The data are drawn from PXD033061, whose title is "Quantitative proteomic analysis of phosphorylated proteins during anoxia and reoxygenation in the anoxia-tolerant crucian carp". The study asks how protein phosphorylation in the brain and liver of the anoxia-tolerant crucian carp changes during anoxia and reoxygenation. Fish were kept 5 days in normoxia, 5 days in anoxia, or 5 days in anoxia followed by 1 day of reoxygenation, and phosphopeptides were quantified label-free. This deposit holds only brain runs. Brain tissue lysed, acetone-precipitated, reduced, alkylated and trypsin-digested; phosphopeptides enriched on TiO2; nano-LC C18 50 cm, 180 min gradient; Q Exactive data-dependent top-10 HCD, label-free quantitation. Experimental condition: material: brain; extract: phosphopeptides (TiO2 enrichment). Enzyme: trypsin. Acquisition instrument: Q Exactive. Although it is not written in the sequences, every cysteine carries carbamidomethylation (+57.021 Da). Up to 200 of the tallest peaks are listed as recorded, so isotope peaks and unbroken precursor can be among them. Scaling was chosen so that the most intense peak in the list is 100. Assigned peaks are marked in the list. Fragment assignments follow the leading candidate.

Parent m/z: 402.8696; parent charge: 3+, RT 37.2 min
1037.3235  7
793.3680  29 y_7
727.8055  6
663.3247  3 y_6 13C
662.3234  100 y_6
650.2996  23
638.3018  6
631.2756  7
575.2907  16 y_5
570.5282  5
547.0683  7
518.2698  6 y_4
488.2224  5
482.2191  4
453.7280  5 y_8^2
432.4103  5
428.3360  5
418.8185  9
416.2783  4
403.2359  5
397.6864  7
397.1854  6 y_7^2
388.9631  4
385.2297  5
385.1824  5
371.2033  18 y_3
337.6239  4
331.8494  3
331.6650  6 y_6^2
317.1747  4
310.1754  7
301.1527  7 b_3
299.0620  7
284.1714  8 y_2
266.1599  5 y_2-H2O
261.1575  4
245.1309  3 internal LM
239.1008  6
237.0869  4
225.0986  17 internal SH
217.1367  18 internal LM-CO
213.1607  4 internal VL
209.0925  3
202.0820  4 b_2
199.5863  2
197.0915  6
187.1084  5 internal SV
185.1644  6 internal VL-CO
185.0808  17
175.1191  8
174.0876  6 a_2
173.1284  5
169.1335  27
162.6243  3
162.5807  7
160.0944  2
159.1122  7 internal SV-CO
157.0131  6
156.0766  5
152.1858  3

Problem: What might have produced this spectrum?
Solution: NSVLMSGFSHK, probability 99%

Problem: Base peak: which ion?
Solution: Peak m/z 662.3234 -> y_6: the last 6 residues (SGFSHK), charge 1+.

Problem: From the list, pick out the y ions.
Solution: y2, y3, y4, y5, y6, y7 and y8.

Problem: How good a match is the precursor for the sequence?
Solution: By calculation the m/z is 402.8694, which means an error of +0.6 ppm.

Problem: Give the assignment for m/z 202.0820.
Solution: Peak at m/z 202.0820, assigned b_2: the first 2 residues (NS), charge 1+.